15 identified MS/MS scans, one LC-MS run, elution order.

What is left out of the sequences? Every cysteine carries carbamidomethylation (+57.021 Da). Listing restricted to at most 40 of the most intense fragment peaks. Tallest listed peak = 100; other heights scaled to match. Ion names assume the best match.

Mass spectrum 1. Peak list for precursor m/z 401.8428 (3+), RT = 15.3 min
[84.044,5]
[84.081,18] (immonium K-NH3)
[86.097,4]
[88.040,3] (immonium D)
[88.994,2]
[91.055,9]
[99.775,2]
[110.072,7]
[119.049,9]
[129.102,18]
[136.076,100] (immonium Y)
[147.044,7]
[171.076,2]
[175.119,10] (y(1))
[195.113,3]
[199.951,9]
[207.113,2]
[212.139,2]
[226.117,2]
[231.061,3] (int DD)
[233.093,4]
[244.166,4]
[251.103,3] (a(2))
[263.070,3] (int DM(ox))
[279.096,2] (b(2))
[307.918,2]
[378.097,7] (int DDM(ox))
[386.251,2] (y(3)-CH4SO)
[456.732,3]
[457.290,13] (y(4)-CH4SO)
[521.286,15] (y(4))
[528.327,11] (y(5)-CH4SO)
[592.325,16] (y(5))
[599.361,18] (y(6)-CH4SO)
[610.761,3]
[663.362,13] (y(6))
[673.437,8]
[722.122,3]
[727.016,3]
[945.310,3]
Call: YDDM(ox)AAAM(ox)KR [high]
Mods: oxidation on M4 and oxidation on M8
Precursor error: +0.5 ppm

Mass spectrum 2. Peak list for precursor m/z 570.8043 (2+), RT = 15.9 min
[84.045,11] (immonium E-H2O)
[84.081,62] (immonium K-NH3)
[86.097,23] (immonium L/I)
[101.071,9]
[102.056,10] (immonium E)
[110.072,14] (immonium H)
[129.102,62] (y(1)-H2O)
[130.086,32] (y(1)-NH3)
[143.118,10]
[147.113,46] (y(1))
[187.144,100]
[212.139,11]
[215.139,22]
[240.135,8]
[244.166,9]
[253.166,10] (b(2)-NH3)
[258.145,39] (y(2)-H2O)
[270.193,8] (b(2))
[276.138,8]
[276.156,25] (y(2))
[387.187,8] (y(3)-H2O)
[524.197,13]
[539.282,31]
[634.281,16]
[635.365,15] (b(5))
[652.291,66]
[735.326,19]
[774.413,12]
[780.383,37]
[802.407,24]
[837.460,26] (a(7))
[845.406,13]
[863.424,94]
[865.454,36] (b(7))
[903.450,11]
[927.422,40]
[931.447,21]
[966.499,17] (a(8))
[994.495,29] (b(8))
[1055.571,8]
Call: LRHVETEEK [high]
Mods: none
Precursor error: +0.5 ppm

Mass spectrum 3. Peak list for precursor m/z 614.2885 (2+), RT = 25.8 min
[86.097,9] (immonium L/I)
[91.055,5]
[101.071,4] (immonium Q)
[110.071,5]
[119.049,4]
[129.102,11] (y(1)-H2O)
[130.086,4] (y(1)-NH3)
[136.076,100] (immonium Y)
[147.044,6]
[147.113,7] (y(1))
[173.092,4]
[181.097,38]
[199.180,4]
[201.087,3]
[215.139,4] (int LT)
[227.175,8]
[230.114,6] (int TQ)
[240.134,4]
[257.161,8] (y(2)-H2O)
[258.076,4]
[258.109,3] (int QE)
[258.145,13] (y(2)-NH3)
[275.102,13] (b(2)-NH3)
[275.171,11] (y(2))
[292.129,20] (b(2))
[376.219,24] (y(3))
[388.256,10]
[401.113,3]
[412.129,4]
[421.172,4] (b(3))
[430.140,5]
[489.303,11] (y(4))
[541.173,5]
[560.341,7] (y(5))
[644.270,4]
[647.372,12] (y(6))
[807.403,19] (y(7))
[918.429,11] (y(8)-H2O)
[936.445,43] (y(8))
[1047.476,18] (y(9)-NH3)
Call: YQECSALTQK [high]
Mods: only the fixed ones
Precursor error: +1.9 ppm

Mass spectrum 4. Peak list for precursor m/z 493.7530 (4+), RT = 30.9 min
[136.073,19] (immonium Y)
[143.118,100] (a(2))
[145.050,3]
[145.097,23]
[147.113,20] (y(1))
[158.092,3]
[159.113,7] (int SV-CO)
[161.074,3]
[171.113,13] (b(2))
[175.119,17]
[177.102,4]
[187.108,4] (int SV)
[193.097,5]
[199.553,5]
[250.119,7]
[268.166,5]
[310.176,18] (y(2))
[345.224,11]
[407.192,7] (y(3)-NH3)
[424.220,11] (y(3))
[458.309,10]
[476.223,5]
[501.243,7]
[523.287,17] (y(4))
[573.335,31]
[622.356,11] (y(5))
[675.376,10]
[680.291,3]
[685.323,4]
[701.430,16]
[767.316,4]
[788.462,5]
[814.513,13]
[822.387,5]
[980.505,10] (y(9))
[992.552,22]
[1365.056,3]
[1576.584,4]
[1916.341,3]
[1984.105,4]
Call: GLGGETRPSHGDSVVVNYK [fairly high]
Mods: none
Precursor error: +1.0 ppm

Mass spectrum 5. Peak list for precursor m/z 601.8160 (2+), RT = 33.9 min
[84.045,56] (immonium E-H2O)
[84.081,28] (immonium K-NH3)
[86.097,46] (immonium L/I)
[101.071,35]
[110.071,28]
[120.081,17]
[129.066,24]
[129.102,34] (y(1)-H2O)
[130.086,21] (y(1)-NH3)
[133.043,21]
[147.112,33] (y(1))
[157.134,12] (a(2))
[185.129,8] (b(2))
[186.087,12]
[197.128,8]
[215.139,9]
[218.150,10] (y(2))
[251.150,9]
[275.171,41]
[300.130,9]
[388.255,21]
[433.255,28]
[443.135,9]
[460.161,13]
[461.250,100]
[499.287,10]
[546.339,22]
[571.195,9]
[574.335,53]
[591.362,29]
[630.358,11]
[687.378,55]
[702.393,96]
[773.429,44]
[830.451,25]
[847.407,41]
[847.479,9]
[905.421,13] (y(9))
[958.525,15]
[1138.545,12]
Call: ALIEEGGTDVAK [fairly high]
Mods: none
Precursor error: -1.3 ppm
Protein's organism: Schistosoma mansoni

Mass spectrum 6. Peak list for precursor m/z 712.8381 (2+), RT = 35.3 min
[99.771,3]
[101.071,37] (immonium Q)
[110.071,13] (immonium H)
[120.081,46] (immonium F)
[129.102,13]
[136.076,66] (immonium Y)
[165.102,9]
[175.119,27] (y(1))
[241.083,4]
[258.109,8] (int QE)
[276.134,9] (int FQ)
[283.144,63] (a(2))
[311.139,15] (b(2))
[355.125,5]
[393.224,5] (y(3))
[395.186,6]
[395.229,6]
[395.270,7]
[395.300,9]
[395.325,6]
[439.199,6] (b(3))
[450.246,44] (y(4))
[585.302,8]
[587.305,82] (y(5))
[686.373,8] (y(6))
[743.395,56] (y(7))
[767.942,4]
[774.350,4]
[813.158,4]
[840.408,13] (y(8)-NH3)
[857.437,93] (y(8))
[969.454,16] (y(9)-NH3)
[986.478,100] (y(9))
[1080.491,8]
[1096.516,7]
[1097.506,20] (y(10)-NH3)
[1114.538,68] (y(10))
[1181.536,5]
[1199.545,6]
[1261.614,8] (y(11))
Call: YFQENGVHGFAR [high]
Mods: none
Precursor error: -1.2 ppm
Protein's organism: Schistosoma mansoni

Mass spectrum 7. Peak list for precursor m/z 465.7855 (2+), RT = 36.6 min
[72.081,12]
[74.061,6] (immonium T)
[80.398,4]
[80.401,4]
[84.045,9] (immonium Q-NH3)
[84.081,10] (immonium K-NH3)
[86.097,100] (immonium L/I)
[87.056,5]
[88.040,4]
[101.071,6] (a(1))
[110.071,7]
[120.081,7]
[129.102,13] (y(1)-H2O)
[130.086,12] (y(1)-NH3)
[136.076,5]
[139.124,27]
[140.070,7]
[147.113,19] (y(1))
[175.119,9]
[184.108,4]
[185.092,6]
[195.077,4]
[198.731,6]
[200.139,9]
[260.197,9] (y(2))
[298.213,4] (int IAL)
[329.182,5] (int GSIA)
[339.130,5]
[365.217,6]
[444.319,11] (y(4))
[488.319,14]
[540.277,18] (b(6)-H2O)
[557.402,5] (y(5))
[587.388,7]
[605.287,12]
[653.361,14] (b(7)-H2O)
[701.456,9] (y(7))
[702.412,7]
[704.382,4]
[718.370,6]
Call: QTGSIALIK [high]
Mods: none
Precursor error: +2.0 ppm

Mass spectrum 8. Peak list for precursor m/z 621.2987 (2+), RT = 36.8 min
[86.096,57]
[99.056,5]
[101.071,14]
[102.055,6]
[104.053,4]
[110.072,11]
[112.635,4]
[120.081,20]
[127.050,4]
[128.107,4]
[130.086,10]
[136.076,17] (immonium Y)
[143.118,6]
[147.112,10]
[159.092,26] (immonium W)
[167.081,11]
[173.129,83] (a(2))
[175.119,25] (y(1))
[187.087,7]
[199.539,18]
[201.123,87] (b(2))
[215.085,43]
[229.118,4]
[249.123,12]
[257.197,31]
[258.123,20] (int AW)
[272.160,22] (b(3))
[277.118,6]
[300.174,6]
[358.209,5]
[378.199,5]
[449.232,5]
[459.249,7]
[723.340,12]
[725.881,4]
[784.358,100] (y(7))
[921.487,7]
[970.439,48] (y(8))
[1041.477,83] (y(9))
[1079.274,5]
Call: TVAWYSTNSGR [fairly high]
Mods: none
Precursor error: -0.6 ppm
Protein's organism: Schistosoma mansoni

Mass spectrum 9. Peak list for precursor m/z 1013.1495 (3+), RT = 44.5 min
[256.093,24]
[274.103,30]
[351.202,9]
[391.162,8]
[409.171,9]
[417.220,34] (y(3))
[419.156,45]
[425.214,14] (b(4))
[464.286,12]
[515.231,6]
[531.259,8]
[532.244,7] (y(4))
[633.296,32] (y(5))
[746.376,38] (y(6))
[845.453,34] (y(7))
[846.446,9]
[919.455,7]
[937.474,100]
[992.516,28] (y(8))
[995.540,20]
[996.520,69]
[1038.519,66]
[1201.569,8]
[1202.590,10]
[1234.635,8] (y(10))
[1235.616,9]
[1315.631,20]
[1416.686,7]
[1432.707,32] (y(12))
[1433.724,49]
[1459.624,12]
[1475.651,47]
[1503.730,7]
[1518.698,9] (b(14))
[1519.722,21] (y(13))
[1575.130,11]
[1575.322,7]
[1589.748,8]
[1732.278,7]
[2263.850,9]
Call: SSIHENSGNHLDNLSPTNQFVITDNQR [fairly high]
Mods: none
Precursor error: -0.6 ppm
Protein's organism: Schistosoma mansoni
Probable second peptide in the scan: DGTYICNYTPLEEGQHK, charge 2, m/z 1012.96; its peaks: b(3) 274.103, y(8) 937.474, y(9) 1038.519, y(11) 1315.631, y(12) 1475.651

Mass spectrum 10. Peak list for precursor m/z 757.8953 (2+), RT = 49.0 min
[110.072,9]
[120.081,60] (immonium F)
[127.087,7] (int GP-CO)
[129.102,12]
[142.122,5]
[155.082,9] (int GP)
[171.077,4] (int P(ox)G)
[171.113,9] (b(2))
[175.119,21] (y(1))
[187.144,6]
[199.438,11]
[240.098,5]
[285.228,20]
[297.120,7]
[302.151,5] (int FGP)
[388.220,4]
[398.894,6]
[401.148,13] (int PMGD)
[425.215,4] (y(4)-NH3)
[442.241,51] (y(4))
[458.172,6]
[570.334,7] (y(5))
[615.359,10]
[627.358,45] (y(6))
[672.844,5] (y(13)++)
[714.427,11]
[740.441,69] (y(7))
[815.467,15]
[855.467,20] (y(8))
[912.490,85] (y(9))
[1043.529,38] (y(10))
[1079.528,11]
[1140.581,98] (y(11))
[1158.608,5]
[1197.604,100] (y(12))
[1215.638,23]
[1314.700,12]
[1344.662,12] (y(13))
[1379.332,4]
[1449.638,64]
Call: GLFGPMGDIGKP(ox)GPR [fairly high]; GLFGPMGDIGKPGP(ox)R [very low]
The doubt is over which residue is modified.
Mods: oxidation on P12
Precursor error: +3.2 ppm
Protein's organism: Schistosoma mansoni
Probable second peptide in the scan: LTSSTNIQIVGDDLTVTNPKR, charge 3, m/z 758.08; its peaks: y(5) 615.359, y(6) 714.427, y(10) 1158.608, y(11) 1215.638, y(12) 1314.700

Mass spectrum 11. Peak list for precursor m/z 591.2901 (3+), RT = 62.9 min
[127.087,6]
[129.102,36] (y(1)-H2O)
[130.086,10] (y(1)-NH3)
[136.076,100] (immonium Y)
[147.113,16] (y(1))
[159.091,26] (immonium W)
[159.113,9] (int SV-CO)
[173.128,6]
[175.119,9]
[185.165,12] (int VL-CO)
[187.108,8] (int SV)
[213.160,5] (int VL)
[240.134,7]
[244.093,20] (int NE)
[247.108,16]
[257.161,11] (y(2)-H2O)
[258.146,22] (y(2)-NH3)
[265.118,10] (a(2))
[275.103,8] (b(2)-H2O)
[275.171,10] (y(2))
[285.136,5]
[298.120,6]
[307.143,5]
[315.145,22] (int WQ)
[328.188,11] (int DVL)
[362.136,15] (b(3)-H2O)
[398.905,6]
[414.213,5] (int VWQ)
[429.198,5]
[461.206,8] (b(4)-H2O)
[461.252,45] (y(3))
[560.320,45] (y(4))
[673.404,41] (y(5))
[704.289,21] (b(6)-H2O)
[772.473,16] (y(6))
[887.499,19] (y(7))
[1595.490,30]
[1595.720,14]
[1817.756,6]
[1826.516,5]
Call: EYSVNEYDVLVWQK [high]
Mods: none
Precursor error: +1.1 ppm
Protein's organism: Schistosoma mansoni

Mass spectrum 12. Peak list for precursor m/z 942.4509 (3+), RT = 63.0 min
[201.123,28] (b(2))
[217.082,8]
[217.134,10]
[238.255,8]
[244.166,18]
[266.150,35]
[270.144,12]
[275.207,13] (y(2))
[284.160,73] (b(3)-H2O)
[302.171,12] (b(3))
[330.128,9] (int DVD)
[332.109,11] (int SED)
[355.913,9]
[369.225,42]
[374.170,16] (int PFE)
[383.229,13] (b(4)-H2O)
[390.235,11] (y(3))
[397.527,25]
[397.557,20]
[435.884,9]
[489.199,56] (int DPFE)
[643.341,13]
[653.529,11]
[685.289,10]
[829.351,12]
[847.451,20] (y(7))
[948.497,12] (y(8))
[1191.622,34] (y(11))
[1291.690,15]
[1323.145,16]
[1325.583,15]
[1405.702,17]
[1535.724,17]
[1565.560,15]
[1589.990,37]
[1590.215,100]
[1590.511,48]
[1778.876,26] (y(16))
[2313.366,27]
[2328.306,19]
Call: ISTVTSEDVDPFEDVTAATNEITDKK [fairly high]
Mods: none
Precursor error: -6.8 ppm

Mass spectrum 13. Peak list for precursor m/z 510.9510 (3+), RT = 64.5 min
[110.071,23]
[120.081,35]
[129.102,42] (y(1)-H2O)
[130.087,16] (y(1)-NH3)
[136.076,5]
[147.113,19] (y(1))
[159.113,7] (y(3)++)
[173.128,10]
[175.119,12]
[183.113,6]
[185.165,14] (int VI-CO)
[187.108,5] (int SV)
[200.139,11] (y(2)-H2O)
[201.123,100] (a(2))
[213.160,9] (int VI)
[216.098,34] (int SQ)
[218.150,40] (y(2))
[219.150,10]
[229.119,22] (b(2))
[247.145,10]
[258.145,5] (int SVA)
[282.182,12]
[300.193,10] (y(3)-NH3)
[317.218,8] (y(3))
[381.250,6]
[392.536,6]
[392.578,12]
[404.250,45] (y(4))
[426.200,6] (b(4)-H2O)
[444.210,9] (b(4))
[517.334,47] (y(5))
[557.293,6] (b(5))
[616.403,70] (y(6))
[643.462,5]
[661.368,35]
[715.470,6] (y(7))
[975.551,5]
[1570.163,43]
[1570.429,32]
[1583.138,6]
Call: DLSQIGDSVVISVAK [high]
Mods: none
Precursor error: +0.7 ppm

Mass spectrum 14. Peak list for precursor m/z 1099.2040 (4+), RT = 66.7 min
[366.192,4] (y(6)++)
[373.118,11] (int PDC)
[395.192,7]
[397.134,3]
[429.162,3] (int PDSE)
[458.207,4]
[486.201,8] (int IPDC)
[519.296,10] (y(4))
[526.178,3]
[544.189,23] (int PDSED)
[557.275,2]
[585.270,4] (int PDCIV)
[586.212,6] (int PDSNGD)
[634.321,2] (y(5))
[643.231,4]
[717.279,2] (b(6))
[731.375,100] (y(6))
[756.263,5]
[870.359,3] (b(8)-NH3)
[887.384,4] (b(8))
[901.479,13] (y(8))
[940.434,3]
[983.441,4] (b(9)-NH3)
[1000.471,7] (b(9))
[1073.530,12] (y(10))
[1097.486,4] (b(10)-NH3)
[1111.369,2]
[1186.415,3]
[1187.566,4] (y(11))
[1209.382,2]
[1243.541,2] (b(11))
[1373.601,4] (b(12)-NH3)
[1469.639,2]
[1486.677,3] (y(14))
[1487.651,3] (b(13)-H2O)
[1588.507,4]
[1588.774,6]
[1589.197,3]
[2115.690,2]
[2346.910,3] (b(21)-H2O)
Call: QDSDRDGILNEFDDDDDNDGIPDSEDPDSNGDGIPDCIVK [fairly high]
Mods: only the fixed ones
Precursor error: +0.6 ppm

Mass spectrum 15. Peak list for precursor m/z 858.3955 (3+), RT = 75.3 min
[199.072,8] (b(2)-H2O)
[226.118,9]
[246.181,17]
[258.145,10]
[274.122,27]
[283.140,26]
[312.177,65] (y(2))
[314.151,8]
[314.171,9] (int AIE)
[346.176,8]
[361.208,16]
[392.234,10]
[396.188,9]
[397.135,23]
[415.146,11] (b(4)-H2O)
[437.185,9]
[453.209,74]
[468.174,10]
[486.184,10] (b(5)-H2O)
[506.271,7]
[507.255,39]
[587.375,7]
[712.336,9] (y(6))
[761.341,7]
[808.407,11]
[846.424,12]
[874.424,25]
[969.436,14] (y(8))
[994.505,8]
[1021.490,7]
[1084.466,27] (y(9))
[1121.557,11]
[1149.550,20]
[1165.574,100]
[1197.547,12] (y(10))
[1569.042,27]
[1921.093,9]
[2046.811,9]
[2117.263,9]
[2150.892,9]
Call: ESDTAIEAFLNNALDQEGDLDHR [fairly high]
Mods: none
Precursor error: -1.2 ppm

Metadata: Sample from Schistosoma mansoni. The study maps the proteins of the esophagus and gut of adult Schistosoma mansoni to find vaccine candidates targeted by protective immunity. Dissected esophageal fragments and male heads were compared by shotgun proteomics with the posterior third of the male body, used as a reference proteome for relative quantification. Recorded for this sample: material: esophageal fragment; time: adult, 45 days after mouse infection. The protease here was trypsin.